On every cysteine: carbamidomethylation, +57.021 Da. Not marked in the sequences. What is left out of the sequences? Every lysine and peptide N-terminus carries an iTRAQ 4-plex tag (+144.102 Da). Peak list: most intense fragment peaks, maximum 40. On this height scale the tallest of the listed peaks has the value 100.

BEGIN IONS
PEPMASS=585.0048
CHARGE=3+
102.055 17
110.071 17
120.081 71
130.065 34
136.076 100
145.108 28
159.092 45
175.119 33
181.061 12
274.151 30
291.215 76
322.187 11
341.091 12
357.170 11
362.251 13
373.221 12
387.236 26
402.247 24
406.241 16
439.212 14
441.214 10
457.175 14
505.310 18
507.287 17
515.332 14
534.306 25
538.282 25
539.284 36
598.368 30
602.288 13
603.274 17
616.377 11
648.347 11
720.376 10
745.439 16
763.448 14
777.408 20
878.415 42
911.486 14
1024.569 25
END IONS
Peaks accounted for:
mz,ion
291.215,y1 +K
406.241,y2 +D
505.310,y3 +V
402.247,b3 +SAV
515.332,b4 +I
616.377,b5 +T
763.448,b6 +F
598.368,b5-H2O
745.439,b6-H2O
102.055,Imm-E
120.081,Imm-F
145.108,intact tag
Peptide: SAVITFVETGVVDK, 99%
Backbone bonds with an ion: 7 of 13 | Protein match: N-myc-interactor (Nmi, O35309) | Protein positions: 203-216 | Taxon: Mus musculus

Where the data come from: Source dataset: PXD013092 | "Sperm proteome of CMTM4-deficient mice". Sample: Mus musculus. Recorded for this sample: material: sperm; itraq mix: Cmtm4 knockout and wild type. The digesting enzyme was trypsin. Which instrument? Q Exactive.